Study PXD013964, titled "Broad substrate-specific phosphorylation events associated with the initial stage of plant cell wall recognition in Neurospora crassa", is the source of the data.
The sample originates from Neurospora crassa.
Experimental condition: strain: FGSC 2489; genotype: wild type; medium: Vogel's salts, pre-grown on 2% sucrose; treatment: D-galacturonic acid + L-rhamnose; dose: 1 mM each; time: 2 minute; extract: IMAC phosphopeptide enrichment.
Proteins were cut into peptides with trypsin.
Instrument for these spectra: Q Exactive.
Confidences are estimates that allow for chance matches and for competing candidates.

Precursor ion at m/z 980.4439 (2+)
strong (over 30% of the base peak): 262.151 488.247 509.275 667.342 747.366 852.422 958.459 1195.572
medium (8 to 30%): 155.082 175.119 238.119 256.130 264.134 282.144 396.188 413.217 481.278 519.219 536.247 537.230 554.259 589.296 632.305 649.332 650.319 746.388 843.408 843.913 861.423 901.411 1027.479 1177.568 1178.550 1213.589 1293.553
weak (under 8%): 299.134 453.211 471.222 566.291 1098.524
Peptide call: TGPPSNLPAS[+79.9663]PNGTTPESR (prob. 99%)
PTMs: phosphorylation on S10
Calculated mass: 1958.8735 Da
Precursor error: -0.1 ppm
From protein: Nuclear import and export protein Msn5 (NCU02387, Q7S4P7)
Organism: Neurospora crassa
Stretches of unproven order: T1-G2, P4-N6, P8-S10, P11-N12, G13-T14, P16-E17
Peak identities:
175.12 y1
262.15 y2
488.25 y4
589.30 y5
747.37 y7
958.46 y9
1293.55 y12
901.41 y17++
256.13 b3
554.26 b6
667.34 b7
471.22 y4-NH3
1027.48 y10-H3PO4
1098.52 y11-H3PO4
1195.57 y12-H3PO4
852.42 y17-H3PO4++
238.12 b3-H2O
536.25 b6-H2O
537.23 b6-NH3
649.33 b7-H2O
650.32 b7-NH3
746.39 b8-H2O
155.08 internal GP
264.13 internal PPS-H2O
282.14 internal PPS
299.13 internal PSN
396.19 internal PPSN
509.28 internal PPSNL